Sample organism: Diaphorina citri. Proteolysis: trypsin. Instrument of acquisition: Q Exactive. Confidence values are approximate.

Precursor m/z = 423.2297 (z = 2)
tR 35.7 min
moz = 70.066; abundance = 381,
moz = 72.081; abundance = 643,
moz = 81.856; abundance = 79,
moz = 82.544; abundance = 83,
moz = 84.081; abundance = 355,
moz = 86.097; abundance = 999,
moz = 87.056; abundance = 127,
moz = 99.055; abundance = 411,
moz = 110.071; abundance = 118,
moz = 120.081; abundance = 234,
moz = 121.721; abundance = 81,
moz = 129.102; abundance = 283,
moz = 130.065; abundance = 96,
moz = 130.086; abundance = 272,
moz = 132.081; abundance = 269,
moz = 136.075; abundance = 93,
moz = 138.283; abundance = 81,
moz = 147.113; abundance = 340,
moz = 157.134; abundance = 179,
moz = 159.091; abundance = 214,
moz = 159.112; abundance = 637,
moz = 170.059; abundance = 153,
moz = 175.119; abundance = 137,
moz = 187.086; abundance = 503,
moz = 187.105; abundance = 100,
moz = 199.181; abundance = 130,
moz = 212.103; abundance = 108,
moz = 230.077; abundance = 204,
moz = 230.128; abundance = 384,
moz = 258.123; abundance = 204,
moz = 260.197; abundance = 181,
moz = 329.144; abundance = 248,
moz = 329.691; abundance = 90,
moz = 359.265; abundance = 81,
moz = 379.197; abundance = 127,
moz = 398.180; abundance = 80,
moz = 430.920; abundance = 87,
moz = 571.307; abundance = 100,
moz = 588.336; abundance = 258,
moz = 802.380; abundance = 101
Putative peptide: AWNDVLK (prob. 95%)
Formula: C39H60N10O11
Calculated monoisotopic mass: 844.4443 Da
Precursor error: +0.6 ppm
Cleavages seen: 4 of 6
From protein: 60S ribosomal protein L4-B-like (LOC103520095, A0A3Q0JK01)
Measured neutral mass: 844.445 Da
Residues the ladder does not order: A1-W2, N3-D4
Marked peaks: 72.081 immonium V, 84.081 immonium K-17, 86.097 immonium L/I, 87.056 immonium N, 129.102 y1-18, 130.086 y1-17, 147.113 y1, 159.091 immonium W, 230.077 int(ND), 230.128 a2, 258.123 b2, 260.197 y2, 329.144 int(NDV), 359.265 y3, 379.197 y6-17(2+), 571.307 y5-17, 588.336 y5